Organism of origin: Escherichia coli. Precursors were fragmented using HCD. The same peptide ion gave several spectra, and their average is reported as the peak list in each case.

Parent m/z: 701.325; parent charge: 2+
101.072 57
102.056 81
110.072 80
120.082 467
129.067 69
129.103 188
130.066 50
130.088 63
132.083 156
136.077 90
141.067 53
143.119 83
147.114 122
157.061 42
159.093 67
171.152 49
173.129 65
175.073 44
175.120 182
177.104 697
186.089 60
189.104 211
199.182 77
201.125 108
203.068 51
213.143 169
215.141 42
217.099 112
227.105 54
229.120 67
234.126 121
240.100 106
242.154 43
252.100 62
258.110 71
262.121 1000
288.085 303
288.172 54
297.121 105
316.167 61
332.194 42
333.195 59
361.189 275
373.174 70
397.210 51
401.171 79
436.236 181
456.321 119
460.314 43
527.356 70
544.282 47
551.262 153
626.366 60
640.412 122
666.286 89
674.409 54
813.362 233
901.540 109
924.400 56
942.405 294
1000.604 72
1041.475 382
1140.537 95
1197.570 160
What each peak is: 175.120 y1, 436.236 y3, 551.262 y4, 666.286 y5, 813.362 y6, 942.405 y7, 1041.475 y8, 1140.537 y9, 1197.570 y10, 262.121 b2, 361.189 b3, 924.400 y7-H2O, 177.104 a1, 234.126 a2, 333.195 a3, 201.125 VE-CO internal, 229.120 VE internal, 102.056 immonium E, 120.082 immonium F
Peptide call: [Carbamidomethyl]-FGVVEFDDNFR
ID confidence: very high, 99%
Competing matches: none close
Mods: carbamidomethylation on the N-terminus
Formula: C64H88N16O20
Monoisotopic mass: 1400.6361 Da
Share of listed intensity explained: 55%
Taxon: Escherichia coli
Residues the ladder does not order: N9-F10